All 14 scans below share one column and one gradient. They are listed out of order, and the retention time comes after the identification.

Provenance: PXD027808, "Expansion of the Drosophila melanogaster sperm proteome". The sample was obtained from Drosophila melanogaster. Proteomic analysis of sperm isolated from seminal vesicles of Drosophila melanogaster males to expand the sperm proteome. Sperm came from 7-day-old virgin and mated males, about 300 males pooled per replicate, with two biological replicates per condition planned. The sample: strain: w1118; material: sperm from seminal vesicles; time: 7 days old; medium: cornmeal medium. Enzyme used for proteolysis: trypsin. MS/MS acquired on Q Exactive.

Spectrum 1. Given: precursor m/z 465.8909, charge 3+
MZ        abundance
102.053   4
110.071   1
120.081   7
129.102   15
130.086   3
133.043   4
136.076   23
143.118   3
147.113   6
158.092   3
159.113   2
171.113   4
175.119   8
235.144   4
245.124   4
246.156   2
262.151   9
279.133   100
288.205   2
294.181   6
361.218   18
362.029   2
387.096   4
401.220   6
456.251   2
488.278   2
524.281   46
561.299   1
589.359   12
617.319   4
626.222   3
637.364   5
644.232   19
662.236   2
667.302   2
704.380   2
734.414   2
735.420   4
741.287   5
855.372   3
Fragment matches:
175.119	y1 +R
262.151	y2 +S
361.218	y3 +V
524.281	y4 +Y
637.364	y5 +L
734.414	y6 +P
662.236	b5
158.092	y1-NH3
245.124	y2-NH3
387.096	b3-H2O
644.232	b5-H2O
741.287	b6-H2O
102.053	a1
133.043	imm. C(cam)
136.076	imm. Y
ID: EDC[+57.0215]KEPLYVSR (confidence 99%)
Retention time: 40.1 min

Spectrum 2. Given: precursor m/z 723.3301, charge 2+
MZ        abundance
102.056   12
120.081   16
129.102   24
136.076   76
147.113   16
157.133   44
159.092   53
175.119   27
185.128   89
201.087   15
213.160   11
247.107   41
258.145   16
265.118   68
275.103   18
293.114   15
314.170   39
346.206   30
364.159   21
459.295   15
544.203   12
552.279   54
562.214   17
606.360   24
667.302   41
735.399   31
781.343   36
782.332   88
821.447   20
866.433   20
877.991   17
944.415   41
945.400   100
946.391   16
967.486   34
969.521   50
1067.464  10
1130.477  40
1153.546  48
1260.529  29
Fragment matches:
147.113	y1 +K
346.206	y3 +AQ
459.295	y4 +L
606.360	y5 +F
735.399	y6 +E
866.433	y7 +M
967.486	y8 +T
1153.546	y10 +AD
293.114	b2 +EY
129.102	y1-H2O
258.145	y2-NH3
275.103	b2-H2O
562.214	b5-H2O
102.056	a1
265.118	a2
120.081	imm. F
136.076	imm. Y
ID: EYADTMEFLAQK (confidence 90%)
Retention time: 67.4 min

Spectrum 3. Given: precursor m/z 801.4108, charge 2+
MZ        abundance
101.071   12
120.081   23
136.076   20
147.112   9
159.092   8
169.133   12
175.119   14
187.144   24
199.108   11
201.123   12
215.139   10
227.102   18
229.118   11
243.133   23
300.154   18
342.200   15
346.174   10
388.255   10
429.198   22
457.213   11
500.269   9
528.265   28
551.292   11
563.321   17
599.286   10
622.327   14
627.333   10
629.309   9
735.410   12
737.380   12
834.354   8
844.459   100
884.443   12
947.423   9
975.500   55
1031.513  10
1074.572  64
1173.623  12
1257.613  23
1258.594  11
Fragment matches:
147.112	y1 +K
388.255	y4 +AAV
844.459	y8
975.500	y9 +M
1074.572	y10 +V
1173.623	y11 +V
300.154	b3 +ADL
429.198	b4 +E
528.265	b5 +V
627.333	b6 +V
500.269	a5
201.123	DL-CO internal
215.139	LE-CO internal
229.118	DL internal
243.133	LE internal
342.200	LEV internal
457.213	PMID internal
599.286	PMIDAA internal
ID: ADLEVVMPMIDAAVK (confidence 90%)
Looks chimeric with: LM[+15.9949]AVENC[+57.0215]LPVPEFFSSPGYVK/3 at m/z 800.73, with y5 563.321, y7 737.380, y9 1031.513, y11 1257.613
Retention time: 85.4 min

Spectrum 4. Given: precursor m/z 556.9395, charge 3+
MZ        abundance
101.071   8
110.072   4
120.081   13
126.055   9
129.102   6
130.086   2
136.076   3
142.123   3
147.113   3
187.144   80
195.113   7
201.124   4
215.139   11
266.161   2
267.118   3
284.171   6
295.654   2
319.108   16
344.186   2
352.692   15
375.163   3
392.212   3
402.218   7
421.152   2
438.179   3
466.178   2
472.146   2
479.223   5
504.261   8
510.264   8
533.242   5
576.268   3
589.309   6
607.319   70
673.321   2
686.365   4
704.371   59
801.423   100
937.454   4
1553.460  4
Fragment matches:
147.113	y1 +K
284.171	y2 +H
510.264	y4 +PE
607.319	y5 +P
704.371	y6 +P
352.692	y6^2
801.423	y7 +P
215.139	b2 +TI
533.242	b5 +GNM[+15.9949]
129.102	y1-H2O
130.086	y1-NH3
266.161	y2-H2O
589.309	y5-H2O
686.365	y6-H2O
392.212	y7-H2O^2
187.144	a2
195.113	PP internal
319.108	GNM[+15.9949] internal
466.178	GNM[+15.9949]F internal
110.072	imm. H
120.081	imm. F
ID: TIGNM[+15.9949]FSTPPPPEHK (confidence 99%)
Retention time: 44.7 min

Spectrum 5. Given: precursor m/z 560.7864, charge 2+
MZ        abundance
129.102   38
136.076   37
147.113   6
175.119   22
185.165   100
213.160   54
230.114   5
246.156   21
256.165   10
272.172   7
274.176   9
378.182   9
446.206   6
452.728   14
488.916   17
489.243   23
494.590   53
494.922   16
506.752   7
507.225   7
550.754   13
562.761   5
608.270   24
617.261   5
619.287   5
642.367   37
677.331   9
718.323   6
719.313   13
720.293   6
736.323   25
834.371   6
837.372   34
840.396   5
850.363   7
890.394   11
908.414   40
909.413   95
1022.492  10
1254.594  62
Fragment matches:
147.113	y1 +K
378.182	y3 +C[+57.0215]A
507.225	y4 +E
608.270	y5 +T
736.323	y6 +Q
837.372	y7 +T
908.414	y8 +A
213.160	b2 +VL
129.102	y1-H2O
718.323	y6-H2O
719.313	y6-NH3
890.394	y8-H2O
185.165	a2
ID: VLATQTEC[+57.0215]AK (confidence 99%)
Retention time: 28.7 min

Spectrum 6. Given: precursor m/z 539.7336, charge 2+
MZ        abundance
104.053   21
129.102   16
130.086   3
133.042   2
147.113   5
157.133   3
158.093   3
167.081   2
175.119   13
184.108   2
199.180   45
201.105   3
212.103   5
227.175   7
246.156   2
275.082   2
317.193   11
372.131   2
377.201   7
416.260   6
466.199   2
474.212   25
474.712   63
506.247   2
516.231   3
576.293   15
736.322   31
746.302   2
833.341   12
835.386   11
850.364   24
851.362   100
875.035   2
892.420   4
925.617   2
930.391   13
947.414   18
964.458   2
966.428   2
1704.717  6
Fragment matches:
175.119	y1 +R
246.156	y2 +A
317.193	y3 +A
416.260	y4 +V
576.293	y5 +C[+57.0215]
736.322	y6 +C[+57.0215]
850.364	y7 +N
947.414	y8 +P
474.212	y8^2
158.093	y1-NH3
833.341	y7-NH3
930.391	y8-NH3
201.105	a2
372.131	PNC[+57.0215] internal
104.053	imm. M
133.042	imm. C(cam)
ID: MPNC[+57.0215]C[+57.0215]VAAR (confidence 99%)
Retention time: 33.2 min

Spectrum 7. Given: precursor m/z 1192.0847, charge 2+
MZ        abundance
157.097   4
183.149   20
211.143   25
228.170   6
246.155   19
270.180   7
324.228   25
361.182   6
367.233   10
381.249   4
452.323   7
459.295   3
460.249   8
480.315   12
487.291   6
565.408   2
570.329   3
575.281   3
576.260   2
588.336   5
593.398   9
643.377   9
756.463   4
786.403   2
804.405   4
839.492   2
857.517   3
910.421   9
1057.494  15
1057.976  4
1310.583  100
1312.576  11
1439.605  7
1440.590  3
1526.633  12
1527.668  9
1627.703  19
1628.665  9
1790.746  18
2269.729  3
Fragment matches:
246.155	y2 +AR
361.182	y3 +D
460.249	y4 +V
575.281	y5 +D
910.421	y8 +YAT
1310.583	y12
1439.605	y13 +E
1627.703	y15 +TS
1790.746	y16 +Y
1057.494	y19^2 +PIL
157.097	b2 +GV
270.180	b3 +L
367.233	b4 +P
480.315	b5 +I
593.398	b6 +L
756.463	b7 +Y
857.517	b8 +T
839.492	b8-H2O
452.323	a5
565.408	a6
183.149	LP-CO internal
211.143	LP internal
324.228	LPI internal
487.291	PILY internal
588.336	PILYT internal
ID: GVLPILYTSEPSTDYATDVDAR (confidence 99%)
Retention time: 79.2 min

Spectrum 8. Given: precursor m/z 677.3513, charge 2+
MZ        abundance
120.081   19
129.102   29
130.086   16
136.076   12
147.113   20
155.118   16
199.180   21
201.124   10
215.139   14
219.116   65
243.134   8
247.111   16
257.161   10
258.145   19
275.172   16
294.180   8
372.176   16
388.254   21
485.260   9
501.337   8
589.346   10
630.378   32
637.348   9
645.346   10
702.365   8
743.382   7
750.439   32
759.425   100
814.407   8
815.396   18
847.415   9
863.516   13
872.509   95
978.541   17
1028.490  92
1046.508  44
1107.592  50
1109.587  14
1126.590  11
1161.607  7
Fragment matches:
147.113	y1 +K
294.180	y2 +F
637.348	y5 +TEI
750.439	y6 +L
863.516	y7 +I
978.541	y8 +D
1107.592	y9 +E
247.111	b2 +M[+15.9949]V
129.102	y1-H2O
130.086	y1-NH3
219.116	a2
120.081	imm. F
ID: M[+15.9949]VEDILTEIFK (confidence 99%)
Looks chimeric with: QAIKFEDVDILEELLQK/3 at m/z 677.71, with y2 275.172, y3 388.254, y4 501.337, y5 630.378, y6 759.425, y7 872.509, b9 1046.508
Retention time: 92.4 min

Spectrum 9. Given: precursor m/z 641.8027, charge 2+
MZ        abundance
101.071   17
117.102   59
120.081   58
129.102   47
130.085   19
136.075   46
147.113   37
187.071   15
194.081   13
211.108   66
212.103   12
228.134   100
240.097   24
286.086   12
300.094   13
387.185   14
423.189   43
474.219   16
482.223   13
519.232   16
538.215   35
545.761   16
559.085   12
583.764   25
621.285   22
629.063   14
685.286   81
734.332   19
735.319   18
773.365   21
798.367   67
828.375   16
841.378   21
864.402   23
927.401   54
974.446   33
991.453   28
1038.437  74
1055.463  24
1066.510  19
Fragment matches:
147.113	y1 +K
423.189	y3 +M[+15.9949]E
538.215	y4 +D
685.286	y5 +F
798.367	y6 +L
927.401	y7 +E
1055.463	y8 +Q
228.134	b2 +VQ
129.102	y1-H2O
130.085	y1-NH3
474.219	y4-CH4SO
621.285	y5-CH4SO
1038.437	y8-NH3
519.232	y8-H2O^2
583.764	y9-NH3^2
211.108	b2-NH3
101.071	imm. Q
120.081	imm. F
ID: VQQELFDM[+15.9949]EK (confidence 99%)
Retention time: 47.4 min

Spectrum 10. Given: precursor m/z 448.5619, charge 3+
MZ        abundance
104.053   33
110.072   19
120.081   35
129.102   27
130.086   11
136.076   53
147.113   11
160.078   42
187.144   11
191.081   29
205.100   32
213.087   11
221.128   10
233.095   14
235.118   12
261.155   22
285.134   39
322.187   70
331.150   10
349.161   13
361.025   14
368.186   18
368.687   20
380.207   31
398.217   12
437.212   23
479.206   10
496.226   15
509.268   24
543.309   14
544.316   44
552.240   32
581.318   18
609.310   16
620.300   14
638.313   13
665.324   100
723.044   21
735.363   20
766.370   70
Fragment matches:
147.113	y1 +K
261.155	y2 +N
509.268	y4 +TF
638.313	y5 +E
735.363	y6 +P
368.186	y6^2
349.161	b3 +NPH
496.226	b4 +F
609.310	b5 +L
129.102	y1-H2O
130.086	y1-NH3
620.300	y5-H2O
331.150	b3-H2O
479.206	b4-NH3
581.318	a5
398.217	HFL internal
110.072	imm. H
120.081	imm. F
ID: NPHFLPETFNK (confidence 99%)
Retention time: 59.0 min

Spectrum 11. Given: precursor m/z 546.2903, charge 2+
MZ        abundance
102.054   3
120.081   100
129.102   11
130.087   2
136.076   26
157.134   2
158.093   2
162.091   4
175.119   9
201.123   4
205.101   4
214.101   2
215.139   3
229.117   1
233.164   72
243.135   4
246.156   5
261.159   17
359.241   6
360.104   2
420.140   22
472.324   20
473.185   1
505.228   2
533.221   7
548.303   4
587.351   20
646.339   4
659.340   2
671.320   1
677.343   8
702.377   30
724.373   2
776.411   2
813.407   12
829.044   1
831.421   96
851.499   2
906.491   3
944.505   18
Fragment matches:
175.119	y1 +R
246.156	y2 +A
359.241	y3 +L
472.324	y4 +L
587.351	y5 +D
702.377	y6 +D
831.421	y7 +E
944.505	y8 +L
261.159	b2 +FL
505.228	b4 +ED
158.093	y1-NH3
813.407	y7-H2O
233.164	a2
201.123	DL-CO internal
215.139	LE-CO internal
229.117	DL internal
243.135	LE internal
360.104	EDD internal
473.185	LEDD internal
102.054	imm. E
120.081	imm. F
ID: FLEDDLLAR (confidence 99%)
Retention time: 67.7 min

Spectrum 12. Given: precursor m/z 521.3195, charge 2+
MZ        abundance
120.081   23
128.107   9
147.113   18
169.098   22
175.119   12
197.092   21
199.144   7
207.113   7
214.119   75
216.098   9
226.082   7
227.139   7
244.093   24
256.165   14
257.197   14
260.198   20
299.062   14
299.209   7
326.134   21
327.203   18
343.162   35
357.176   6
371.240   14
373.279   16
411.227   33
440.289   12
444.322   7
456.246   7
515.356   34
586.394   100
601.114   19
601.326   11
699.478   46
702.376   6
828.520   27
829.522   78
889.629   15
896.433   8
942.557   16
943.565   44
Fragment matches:
147.113	y1 +K
260.198	y2 +L
373.279	y3 +L
444.322	y4 +A
515.356	y5 +A
586.394	y6 +A
699.478	y7 +L
828.520	y8 +E
942.557	y9 +N
214.119	b2 +VN
343.162	b3 +E
456.246	b4 +L
197.092	b2-NH3
326.134	b3-NH3
216.098	NE-CO internal
226.082	NE-H2O internal
244.093	NE internal
256.165	LAA internal
327.203	LAAA internal
357.176	NEL internal
ID: VNELAAALLK (confidence 99%)
Retention time: 67.3 min

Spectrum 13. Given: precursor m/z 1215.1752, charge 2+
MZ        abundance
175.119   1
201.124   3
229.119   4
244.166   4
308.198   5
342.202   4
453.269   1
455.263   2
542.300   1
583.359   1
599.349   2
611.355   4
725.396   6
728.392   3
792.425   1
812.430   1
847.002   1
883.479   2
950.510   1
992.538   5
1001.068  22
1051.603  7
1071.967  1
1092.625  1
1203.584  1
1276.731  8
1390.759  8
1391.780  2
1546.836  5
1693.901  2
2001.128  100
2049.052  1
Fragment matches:
244.166	y2 +PK
599.349	y5 +VQQ
728.392	y6 +E
1051.603	y9 +PLI
1276.731	y11 +PQ
1390.759	y12 +N
1546.836	y14 +GV
1693.901	y15 +F
2001.128	y18 +PPI
1001.068	y18^2
229.119	b2 +DI
342.202	b3 +L
883.479	b8
992.538	y18-NH3^2
1092.625	y20-NH3^2
201.124	a2
308.198	PPI internal
453.269	PLIE internal
455.263	PPIF internal
611.355	PPIFGV internal
ID: DILSPPIFGVNPQPLIEVQQPK (confidence 99%)
Retention time: 94.1 min

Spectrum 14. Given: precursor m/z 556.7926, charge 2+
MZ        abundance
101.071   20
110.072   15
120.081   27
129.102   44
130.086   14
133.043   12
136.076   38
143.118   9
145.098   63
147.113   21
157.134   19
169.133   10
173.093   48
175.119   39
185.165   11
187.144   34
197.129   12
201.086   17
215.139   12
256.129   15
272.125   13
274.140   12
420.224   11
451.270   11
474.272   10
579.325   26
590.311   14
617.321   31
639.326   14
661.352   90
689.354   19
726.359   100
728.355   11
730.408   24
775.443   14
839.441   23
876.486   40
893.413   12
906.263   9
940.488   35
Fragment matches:
175.119	y1 +R
451.270	y3 +YL
579.325	y4 +Q
726.359	y5 +M[+15.9949]
839.441	y6 +I
420.224	y6^2
940.488	y7 +T
173.093	b2 +TA
274.140	b3 +T
775.443	y6-CH4SO
256.129	b3-H2O
145.098	a2
187.144	TI-CO internal
197.129	TI-H2O internal
215.139	TI internal
101.071	imm. Q
136.076	imm. Y
ID: TATIM[+15.9949]QYLR (confidence 99%)
Retention time: 54.7 min